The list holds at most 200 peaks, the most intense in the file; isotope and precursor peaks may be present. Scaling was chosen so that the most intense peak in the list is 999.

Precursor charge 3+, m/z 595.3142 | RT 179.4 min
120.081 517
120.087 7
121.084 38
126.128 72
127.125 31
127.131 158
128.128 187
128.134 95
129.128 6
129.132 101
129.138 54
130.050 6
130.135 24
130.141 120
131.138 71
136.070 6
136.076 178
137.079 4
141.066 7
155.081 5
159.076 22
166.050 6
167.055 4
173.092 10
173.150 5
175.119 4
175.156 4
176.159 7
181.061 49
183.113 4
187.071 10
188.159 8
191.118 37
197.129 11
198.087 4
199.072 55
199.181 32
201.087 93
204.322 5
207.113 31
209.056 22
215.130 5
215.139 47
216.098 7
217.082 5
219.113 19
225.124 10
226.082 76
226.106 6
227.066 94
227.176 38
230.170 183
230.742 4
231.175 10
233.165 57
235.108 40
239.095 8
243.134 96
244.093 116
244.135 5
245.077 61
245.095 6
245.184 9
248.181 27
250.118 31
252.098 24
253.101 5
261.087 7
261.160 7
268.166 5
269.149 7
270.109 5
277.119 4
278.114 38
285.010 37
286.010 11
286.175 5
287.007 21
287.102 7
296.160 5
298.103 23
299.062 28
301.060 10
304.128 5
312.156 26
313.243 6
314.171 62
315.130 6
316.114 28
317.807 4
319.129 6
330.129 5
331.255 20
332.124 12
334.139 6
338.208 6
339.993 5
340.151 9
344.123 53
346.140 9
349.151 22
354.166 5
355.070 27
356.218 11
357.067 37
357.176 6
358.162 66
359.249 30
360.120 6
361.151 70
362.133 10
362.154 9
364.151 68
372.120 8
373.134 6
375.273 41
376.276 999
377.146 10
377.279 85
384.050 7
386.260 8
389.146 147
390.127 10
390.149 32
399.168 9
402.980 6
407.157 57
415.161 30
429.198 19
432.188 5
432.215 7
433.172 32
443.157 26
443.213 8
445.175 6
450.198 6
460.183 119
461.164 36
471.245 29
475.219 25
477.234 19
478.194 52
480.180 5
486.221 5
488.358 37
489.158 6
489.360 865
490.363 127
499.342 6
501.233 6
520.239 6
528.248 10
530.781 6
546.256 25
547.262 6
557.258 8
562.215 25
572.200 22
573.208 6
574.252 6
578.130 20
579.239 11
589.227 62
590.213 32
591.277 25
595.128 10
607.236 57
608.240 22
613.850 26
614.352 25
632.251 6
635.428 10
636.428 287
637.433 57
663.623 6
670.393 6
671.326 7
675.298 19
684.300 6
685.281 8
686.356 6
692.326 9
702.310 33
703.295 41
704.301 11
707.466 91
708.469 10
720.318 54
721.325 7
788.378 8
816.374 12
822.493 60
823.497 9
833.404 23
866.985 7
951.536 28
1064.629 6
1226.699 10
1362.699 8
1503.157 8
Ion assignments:
- 376.28: y1 +K[TMT6plex]
- 489.36: y2 +L
- 245.18: y2^2
- 636.43: y3 +F
- 707.47: y4 +A
- 822.49: y5 +D
- 951.54: y6 +E
- 1064.63: y7 +L
- 244.09: b2 +EN
- 407.16: b3 +Y
- 478.19: b4 +A
- 607.24: b5 +E
- 720.32: b6 +L
- 833.40: b7 +L
- 359.25: y1-17
- 226.08: b2-18
- 227.07: b2-17
- 389.15: b3-18
- 390.13: b3-17
- 460.18: b4-18
- 461.16: b4-17
- 589.23: b5-18
- 590.21: b5-17
- 702.31: b6-18
- 703.30: b6-17
- 816.37: b7-17
- 216.10: a2
- 450.20: a4
- 579.24: a5
- 692.33: a6
- 159.08: internal-DA-28
- 173.09: internal-AE-28
- 187.07: internal-DA
- 191.12: internal-AF-28
- 199.18: internal-LL-28
- 201.09: internal-AE
- 207.11: internal-YA-28
- 215.14: internal-EL-28
- 217.08: internal-ED-28
- 219.11: internal-AF
- 225.12: internal-EL-18
- 227.18: internal-LL
- 233.17: internal-FL-28
- 235.11: internal-YA
- 243.13: internal-EL
- 245.08: internal-ED
- 250.12: internal-NY-28
- 261.16: internal-FL
- 278.11: internal-NY
- 296.16: internal-AEL-18
- 298.10: internal-EDA-18
- 314.17: internal-AEL
- 316.11: internal-EDA
- 334.14: internal-DAF
- 338.21: internal-ELL-18
- 340.15: internal-LED-18
- 346.14: internal-YAE-18
- 349.15: internal-NYA
- 356.22: internal-ELL
- 358.16: internal-LED
- 364.15: internal-YAE
- 429.20: internal-LEDA
- 471.25: internal-LLED
- 477.23: internal-YAEL
- 120.08: F immonium
- 136.08: Y immonium
- 230.17: whole tag
- 126.13: reporter
- 127.13: reporter
- 127.13: reporter
- 128.13: reporter
- 128.13: reporter
- 129.13: reporter
- 129.13: reporter
- 129.14: reporter
- 130.14: reporter
- 130.14: reporter
- 131.14: reporter
- 121.08: F immonium iso1
- 137.08: Y immonium iso1
- 231.18: whole tag iso1
- 244.14: internal-EL iso1
- 245.10: b2 iso1
- 377.28: y1 iso1
- 390.15: b3-18 iso1
- 490.36: y2 iso1
- 608.24: b5 iso1
- 637.43: y3 iso1
- 704.30: b6-17 iso1
- 708.47: y4 iso1
- 721.33: b6 iso1
- 823.50: y5 iso1
Call: ENYAELLEDAFLK[TMT6plex] [0.99]
Mods: a TMT 6/10/11-plex tag on K13; Calculated mass: 1782.9243 Da; Intensity explained: 83%; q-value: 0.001; From protein: Collagen alpha-1(VI) chain (COL6A1, P12109); Position in protein: 791-803

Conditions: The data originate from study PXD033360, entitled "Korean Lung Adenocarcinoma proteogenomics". Source species: Homo sapiens. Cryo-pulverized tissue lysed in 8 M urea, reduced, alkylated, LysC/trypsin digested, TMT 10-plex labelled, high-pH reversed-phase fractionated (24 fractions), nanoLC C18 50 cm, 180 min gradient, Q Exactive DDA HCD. Recorded for this sample: material: lung tissue; clinical group: never-smoker lung adenocarcinoma without EGFR or ALK alteration; extract: tryptic peptides, high-pH reversed-phase fraction, global proteome; fraction: 21. Cleaved with trypsin. Precursors were fragmented using HCD; instrument: Q Exactive.